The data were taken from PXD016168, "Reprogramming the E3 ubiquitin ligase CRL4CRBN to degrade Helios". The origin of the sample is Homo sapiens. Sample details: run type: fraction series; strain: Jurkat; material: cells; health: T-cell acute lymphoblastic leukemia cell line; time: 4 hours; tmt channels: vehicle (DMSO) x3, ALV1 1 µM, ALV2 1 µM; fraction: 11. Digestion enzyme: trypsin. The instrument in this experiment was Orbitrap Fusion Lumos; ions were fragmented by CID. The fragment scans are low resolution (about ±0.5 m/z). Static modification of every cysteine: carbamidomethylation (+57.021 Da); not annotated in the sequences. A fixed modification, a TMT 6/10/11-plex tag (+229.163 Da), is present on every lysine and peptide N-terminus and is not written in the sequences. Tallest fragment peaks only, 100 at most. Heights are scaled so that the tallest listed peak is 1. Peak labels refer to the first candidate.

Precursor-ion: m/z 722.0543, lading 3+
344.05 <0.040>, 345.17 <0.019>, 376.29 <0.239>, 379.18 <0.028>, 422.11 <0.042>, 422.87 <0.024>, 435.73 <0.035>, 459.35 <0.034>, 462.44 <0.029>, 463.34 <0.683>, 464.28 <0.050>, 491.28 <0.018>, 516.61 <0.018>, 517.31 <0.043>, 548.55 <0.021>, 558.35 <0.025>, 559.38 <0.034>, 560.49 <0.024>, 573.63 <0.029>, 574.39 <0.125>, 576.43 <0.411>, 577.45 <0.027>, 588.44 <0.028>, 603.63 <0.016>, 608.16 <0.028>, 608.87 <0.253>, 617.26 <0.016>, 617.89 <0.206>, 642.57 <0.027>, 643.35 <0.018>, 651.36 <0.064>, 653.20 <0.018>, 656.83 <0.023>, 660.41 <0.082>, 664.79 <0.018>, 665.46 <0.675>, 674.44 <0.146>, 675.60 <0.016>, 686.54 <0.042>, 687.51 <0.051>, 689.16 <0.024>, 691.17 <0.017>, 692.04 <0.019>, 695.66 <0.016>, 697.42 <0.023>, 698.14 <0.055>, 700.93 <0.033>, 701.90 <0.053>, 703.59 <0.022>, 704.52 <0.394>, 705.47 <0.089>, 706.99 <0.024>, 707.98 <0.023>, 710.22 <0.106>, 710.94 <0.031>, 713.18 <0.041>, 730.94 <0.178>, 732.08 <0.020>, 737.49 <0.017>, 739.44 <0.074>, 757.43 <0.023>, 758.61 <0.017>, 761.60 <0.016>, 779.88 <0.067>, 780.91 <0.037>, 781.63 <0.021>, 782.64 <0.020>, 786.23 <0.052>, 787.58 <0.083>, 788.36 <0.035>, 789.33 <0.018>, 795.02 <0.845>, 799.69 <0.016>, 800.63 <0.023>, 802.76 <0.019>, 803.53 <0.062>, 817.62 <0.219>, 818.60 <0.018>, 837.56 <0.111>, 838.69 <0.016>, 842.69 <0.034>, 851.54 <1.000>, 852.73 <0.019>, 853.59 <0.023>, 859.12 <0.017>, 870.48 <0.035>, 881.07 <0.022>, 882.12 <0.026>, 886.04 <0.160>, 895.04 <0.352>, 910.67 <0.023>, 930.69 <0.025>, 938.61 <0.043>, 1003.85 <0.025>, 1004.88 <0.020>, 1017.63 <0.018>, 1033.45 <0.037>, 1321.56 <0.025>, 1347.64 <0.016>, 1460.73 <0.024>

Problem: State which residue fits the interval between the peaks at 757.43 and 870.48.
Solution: The gap comes to 113.05. The residue that fits is leucine or isoleucine (L/I), residue mass 113.08.

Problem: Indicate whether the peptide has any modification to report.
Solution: No, none to report.

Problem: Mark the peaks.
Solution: 376.29 -> y1 +K | 463.34 -> y2 +S | 576.43 -> y3 +L | 704.52 -> y4 +Q | 817.62 -> y5 +L | 930.69 -> y6 +L | 910.67 -> y13++ | 757.43 -> b4 | 379.18 -> b4++ | 870.48 -> b5 +I | 435.73 -> b5++ | 1033.45 -> b6 +Y | 517.31 -> b6++ | 574.39 -> b7++ +N | 617.89 -> b8++ +S | 1347.64 -> b9 +L | 674.44 -> b9++ | 1460.73 -> b10 +L | 730.94 -> b10++ | 795.02 -> b11++ +Q | 851.54 -> b12++ +L | 895.04 -> b13++ +S | 559.38 -> y3-NH3 | 686.54 -> y4-H2O | 608.87 -> b8-H2O++ | 665.46 -> b9-H2O++ | 886.04 -> b13-H2O++ | 464.28 -> y2 isotope | 577.45 -> y3 isotope | 705.47 -> y4 isotope | 818.60 -> y5 isotope

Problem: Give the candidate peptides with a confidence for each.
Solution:
1. DCHDIYNSLLQLSK (99%)

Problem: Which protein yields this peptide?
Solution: Phosphatidylinositol-3,5-bisphosphate 3-phosphatase MTMR6 (MTMR6, Q9Y217), residues 87 to 100.

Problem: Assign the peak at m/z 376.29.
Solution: At m/z 376.29 the ion is y1, which denotes the last residue (K), charge 1+.

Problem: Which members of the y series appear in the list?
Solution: y1, y2, y3, y4, y5, y6 and y13.